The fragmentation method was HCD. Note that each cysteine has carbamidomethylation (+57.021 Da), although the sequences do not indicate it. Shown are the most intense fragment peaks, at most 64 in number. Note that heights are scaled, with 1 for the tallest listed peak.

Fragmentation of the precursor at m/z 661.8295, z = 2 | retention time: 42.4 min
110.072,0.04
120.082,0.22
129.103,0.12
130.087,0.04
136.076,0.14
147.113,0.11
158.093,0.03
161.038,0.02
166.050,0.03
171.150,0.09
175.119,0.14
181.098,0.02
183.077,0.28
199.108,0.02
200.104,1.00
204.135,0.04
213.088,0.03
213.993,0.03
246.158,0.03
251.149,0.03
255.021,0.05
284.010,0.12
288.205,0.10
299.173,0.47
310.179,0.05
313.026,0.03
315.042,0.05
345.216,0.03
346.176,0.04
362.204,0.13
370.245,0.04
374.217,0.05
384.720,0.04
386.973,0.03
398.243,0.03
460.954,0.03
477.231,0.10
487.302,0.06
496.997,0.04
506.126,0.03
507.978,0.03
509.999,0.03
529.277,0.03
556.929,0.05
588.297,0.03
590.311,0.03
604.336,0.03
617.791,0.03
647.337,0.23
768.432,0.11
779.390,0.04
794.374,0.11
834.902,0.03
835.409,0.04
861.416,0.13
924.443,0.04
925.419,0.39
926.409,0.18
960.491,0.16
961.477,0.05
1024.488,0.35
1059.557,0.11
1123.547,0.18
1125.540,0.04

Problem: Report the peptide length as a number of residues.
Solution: 13 residues long.

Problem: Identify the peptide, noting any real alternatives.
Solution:
1. AQVVMM(ox)GLDSAGK (99%)

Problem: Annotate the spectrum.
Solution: 147.113 -> y1 | 204.135 -> y2 | 362.204 -> y4 | 477.231 -> y5 | 590.311 -> y6 | 647.337 -> y7 | 794.374 -> y8 | 925.419 -> y9 | 1024.488 -> y10 | 1123.547 -> y11 | 200.104 -> b2 | 299.173 -> b3 | 398.243 -> b4 | 529.277 -> b5 | 129.103 -> y1-H2O | 130.087 -> y1-NH3 | 861.416 -> y9-CH4SO | 960.491 -> y10-CH4SO | 1059.557 -> y11-CH4SO | 617.791 -> y12-NH3^2 | 183.077 -> b2-NH3 | 370.245 -> a4

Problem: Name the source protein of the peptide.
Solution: ADP-ribosylation factor-like protein 11 (ARL11, Q969Q4), residues 13 to 25.

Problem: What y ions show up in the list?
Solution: y1, y2, y4, y5, y6, y7, y8, y9, y10 and y11.

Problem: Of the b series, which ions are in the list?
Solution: b2, b3, b4 and b5.